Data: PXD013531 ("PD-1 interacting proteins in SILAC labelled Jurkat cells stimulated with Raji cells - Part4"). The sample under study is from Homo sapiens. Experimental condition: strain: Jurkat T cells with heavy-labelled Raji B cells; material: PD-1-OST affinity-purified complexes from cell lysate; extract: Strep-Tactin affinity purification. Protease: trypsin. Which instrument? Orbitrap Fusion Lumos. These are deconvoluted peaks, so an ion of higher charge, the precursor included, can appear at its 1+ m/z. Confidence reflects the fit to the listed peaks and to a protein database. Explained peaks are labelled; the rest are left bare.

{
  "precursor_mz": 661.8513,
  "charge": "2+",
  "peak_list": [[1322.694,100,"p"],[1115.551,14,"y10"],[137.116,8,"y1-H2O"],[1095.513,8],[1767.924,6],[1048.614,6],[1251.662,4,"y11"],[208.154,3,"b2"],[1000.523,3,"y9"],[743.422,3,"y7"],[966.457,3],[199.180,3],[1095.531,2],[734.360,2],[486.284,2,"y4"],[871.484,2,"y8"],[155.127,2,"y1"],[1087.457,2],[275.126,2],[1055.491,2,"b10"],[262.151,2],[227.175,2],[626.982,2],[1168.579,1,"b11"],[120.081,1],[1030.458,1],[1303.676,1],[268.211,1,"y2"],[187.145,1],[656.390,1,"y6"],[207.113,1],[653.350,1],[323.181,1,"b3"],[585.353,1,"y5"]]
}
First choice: AK[Label:13C(6)15N(2)]DEQSAVSMLK[Label:13C(6)15N(2)] (confidence 99%)
Modified residues: a heavy SILAC label on K2 and a heavy SILAC label on K12
Monoisotopic mass: 1321.6882 Da
Mass error: -0.2 ppm
Bonds covered: 10 of 11
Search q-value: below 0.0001
From protein: Spectrin beta chain, non-erythrocytic 1 (SPTBN1, Q01082)
Position in protein: 1621-1632
Precursor neutral mass: 1321.688 Da
Order not shown by the fragments: S9-M10